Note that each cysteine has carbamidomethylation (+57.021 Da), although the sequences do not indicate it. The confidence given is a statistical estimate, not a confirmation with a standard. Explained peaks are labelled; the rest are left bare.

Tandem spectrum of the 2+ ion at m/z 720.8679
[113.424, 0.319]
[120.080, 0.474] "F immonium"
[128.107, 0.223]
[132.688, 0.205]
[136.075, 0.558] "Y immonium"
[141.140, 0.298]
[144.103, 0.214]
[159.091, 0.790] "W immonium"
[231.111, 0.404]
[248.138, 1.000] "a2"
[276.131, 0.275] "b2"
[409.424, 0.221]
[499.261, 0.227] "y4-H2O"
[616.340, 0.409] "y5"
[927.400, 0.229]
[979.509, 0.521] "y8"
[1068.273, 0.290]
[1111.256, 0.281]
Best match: QFWSYLVQQNK
How sure: fairly confident, 90%
Mods: none
Formula: C68H97N17O18
Monoisotopic mass: 1439.7197 Da
Share of listed intensity explained: 61%
Protein: Probable malate:quinone oxidoreductase (mqo, A5FGX2)
Organism: Flavobacterium johnsoniae
Stretches of unproven order: Q1-F2, S4-L6, V7-K11

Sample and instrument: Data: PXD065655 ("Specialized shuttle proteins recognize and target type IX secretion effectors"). Origin (species): Flavobacterium johnsoniae. Sample conditions: strain: CJ1827 (streptomycin-resistant derivative of ATCC 17061); material: cell lysate; medium: Casitone Yeast Extract (CYE); extract: anti-GFP co-immunoprecipitation after DSSO cross-linking. The sample was digested using trypsin. For these measurements the instrument was Q Exactive Plus. Fragment peaks have been charge-reduced to 1+ wherever their charge could be determined.